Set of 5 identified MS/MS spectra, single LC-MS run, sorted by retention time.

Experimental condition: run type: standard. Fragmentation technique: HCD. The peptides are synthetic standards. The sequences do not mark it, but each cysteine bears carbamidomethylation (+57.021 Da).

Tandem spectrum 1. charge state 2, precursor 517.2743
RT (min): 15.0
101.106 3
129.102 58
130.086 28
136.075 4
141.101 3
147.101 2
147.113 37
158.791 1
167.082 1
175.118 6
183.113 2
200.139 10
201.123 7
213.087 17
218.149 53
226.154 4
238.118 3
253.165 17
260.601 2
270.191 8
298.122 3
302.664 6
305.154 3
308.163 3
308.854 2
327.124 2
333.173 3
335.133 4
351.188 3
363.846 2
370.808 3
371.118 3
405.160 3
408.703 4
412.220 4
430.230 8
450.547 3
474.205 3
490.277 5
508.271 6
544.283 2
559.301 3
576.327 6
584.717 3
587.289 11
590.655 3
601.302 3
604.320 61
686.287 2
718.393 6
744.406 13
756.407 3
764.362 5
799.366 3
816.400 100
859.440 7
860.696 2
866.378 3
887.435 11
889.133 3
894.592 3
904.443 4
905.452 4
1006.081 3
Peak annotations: 147.113 y1 +K | 218.149 y2 +A | 333.173 y3 +D | 430.230 y4 +P | 764.362 y7 +YGN | 270.191 b2 +LR | 490.277 b4 +YG | 604.320 b5 +N | 302.664 b5++ | 351.188 b6++ +P | 816.400 b7 +D | 408.703 b7++ | 887.435 b8 +A | 129.102 y1-H2O | 130.086 y1-NH3 | 200.139 y2-H2O | 201.123 y2-NH3 | 412.220 y4-H2O | 253.165 b2-NH3 | 587.289 b5-NH3 | 799.366 b7-NH3 | 576.327 a5 | 859.440 a8 | 508.271 p-H2O++ | 213.087 int PD | 335.133 int YGN | 101.106 K immonium | 136.075 Y immonium
ID: LRYGNPDAK
Reliability: 0.99
Modified residues: none | Intensity explained: 82% | Measured neutral mass: 1032.534 Da | Residues whose order the peaks leave open: L1-R2, Y3-G4

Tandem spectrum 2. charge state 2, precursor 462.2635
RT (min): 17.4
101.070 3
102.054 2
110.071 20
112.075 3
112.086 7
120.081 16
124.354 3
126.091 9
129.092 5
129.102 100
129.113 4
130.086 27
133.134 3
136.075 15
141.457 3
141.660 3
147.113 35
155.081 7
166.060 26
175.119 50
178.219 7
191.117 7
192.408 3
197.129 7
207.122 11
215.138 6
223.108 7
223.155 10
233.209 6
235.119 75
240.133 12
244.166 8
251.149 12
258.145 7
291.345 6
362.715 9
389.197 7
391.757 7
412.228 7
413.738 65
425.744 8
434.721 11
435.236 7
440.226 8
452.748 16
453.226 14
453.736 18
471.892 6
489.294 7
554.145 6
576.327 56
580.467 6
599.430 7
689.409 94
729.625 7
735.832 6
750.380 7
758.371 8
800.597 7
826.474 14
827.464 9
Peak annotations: 175.119 y1 +R | 489.294 y3 +WK | 576.327 y4 +S | 689.409 y5 +I | 826.474 y6 +H | 413.738 y6++ | 235.119 b2 +PH | 435.236 b4 +IS | 207.122 a2 | 223.155 int HI-CO | 251.149 int HI | 110.071 H immonium | 112.086 R-NH3 immonium | 129.113 R immonium
ID: PHISWKR
Reliability: 0.95
Modified residues: none | Intensity explained: 46% | Measured neutral mass: 922.512 Da | Residues whose order the peaks leave open: W5-K6

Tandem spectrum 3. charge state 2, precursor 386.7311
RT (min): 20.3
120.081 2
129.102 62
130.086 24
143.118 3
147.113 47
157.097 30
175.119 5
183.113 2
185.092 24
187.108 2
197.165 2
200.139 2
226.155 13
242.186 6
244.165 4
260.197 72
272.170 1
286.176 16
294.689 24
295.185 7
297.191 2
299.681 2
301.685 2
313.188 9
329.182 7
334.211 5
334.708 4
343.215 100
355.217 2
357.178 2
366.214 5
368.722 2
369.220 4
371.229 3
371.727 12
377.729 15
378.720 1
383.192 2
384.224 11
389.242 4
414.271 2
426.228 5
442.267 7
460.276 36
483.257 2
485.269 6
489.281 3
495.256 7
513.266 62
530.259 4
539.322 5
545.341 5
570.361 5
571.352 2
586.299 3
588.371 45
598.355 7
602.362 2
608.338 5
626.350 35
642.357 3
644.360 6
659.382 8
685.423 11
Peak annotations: 147.113 y1 +K | 260.197 y2 +L | 389.242 y3 +E | 460.276 y4 +A | 588.371 y5 +K | 294.689 y5++ | 685.423 y6 +P | 343.215 y6++ | 185.092 b2 +SP | 313.188 b3 +K | 384.224 b4 +A | 513.266 b5 +E | 626.350 b6 +L | 129.102 y1-H2O | 130.086 y1-NH3 | 242.186 y2-H2O | 371.229 y3-H2O | 442.267 y4-H2O | 570.361 y5-H2O | 286.176 y5-NH3++ | 334.211 y6-H2O++ | 366.214 b4-H2O | 495.256 b5-H2O | 608.338 b6-H2O | 157.097 a2 | 485.269 a5 | 598.355 a6 | 377.729 p-H2O++ | 200.139 int KA | 226.155 int PK | 297.191 int PKA | 329.182 int KAE | 539.322 int PKAEL
ID: SPKAELK
Reliability: 0.99
Modified residues: none | Intensity explained: 87% | Measured neutral mass: 771.448 Da | Residues whose order the peaks leave open: none

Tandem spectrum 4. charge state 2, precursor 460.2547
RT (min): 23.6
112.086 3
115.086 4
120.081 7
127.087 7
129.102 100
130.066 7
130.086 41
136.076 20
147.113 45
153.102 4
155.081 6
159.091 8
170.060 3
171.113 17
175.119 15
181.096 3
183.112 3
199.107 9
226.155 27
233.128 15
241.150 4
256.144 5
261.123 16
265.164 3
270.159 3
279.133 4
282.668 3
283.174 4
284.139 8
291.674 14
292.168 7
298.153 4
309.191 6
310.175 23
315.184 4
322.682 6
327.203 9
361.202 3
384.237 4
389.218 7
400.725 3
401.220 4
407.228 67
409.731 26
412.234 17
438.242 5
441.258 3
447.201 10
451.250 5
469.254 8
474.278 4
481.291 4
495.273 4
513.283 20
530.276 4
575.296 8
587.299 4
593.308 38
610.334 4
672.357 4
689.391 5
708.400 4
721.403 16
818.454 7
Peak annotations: 147.113 y1 +K | 310.175 y2 +Y | 407.228 y3 +P | 593.308 y4 +W | 721.403 y5 +K | 361.202 y5++ | 818.454 y6 +P | 409.731 y6++ | 199.107 b2 +TP | 327.203 b3 +K | 513.283 b4 +W | 610.334 b5 +P | 129.102 y1-H2O | 130.086 y1-NH3 | 292.168 y2-H2O | 389.218 y3-H2O | 575.296 y4-H2O | 401.220 y6-NH3++ | 181.096 b2-H2O | 309.191 b3-H2O | 495.273 b4-H2O | 171.113 a2 | 451.250 p-H2O++ | 226.155 int PK | 233.128 int PY-CO | 256.144 int WP-CO | 261.123 int PY | 284.139 int WP | 315.184 int KW | 412.234 int PKW | 447.201 int WPY | 136.076 Y immonium | 159.091 W immonium
ID: TPKWPYK
Reliability: 0.99
Modified residues: none | Intensity explained: 79% | Measured neutral mass: 918.495 Da | Residues whose order the peaks leave open: none

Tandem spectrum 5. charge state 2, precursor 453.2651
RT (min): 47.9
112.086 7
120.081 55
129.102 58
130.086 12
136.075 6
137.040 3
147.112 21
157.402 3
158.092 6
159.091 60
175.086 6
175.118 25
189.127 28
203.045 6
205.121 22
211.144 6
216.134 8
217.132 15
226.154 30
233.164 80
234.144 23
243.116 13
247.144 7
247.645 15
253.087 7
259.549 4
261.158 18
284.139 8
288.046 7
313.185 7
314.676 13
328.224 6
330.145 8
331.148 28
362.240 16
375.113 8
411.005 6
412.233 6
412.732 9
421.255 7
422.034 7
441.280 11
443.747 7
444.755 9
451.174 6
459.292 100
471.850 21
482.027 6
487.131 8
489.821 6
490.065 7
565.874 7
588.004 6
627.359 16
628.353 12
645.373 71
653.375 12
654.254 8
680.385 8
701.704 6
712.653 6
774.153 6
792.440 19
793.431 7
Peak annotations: 147.112 y1 +K | 234.144 y2 +S | 362.240 y3 +K | 459.292 y4 +P | 645.373 y5 +W | 792.440 y6 +F | 261.158 b2 +LF | 129.102 y1-H2O | 130.086 y1-NH3 | 216.134 y2-H2O | 441.280 y4-H2O | 627.359 y5-H2O | 628.353 y5-NH3 | 314.676 y5-NH3++ | 233.164 a2 | 444.755 p-NH3++ | 226.154 int PK | 284.139 int WP | 313.185 int PKS | 412.233 int WPK | 120.081 F immonium | 159.091 W immonium
ID: LFWPKSK
Reliability: 0.99
Modified residues: none | Intensity explained: 62% | Measured neutral mass: 904.516 Da | Residues whose order the peaks leave open: none